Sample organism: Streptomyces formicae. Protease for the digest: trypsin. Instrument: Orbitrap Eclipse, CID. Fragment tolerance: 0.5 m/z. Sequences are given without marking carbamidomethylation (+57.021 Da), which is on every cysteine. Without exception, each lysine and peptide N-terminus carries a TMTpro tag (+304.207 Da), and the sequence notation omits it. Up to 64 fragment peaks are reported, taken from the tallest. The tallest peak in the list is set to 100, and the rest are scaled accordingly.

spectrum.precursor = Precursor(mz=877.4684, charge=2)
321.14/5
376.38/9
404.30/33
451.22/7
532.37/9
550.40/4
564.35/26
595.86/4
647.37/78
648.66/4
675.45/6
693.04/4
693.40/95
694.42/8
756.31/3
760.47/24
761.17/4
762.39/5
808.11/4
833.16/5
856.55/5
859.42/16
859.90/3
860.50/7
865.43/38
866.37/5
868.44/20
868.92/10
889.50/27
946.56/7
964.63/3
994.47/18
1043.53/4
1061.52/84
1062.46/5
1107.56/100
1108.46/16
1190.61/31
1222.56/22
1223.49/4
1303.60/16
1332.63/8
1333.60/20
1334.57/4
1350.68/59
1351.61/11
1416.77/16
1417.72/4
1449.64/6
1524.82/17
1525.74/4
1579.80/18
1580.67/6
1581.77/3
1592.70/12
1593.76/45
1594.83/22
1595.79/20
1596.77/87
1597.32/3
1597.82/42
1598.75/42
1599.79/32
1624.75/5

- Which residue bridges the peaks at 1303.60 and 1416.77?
  Difference 113.17, in line with leucine or isoleucine (L/I) (residue mass 113.08).

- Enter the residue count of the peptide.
  The peptide is 12 residues long.

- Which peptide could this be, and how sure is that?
  VQDLEGDELLYR
Confidence: confident
Close rivals: none found

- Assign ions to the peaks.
  y9: 1107.56
y5: 693.40
b7: 1061.52
b3: 647.37
y11: 1350.68
y7: 865.43
b1: 404.30
b8: 1190.61
b5: 889.50
y4: 564.35
b4: 760.47
y10: 1222.56
y11-NH3: 1333.60
prec-H2O(2+): 868.44
b11: 1579.80
y8: 994.47
b9: 1303.60
b10: 1416.77
y9 M+1: 1108.46
y11 M+1: 1351.61
a1: 376.38
b2: 532.37
y5 M+1: 694.42
y11-H2O: 1332.63
y3: 451.22
b6: 946.56
b11 M+1: 1580.67
y5-H2O: 675.45
y2-NH3: 321.14
b7 M+1: 1062.46
y7 M+1: 866.37
y11-NH3 M+1: 1334.57
y10 M+1: 1223.49
b10 M+1: 1417.72
b7-H2O: 1043.53

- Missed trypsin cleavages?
  There are none.

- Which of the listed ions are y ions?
  y3, y4, y5, y7, y8, y9, y10 and y11.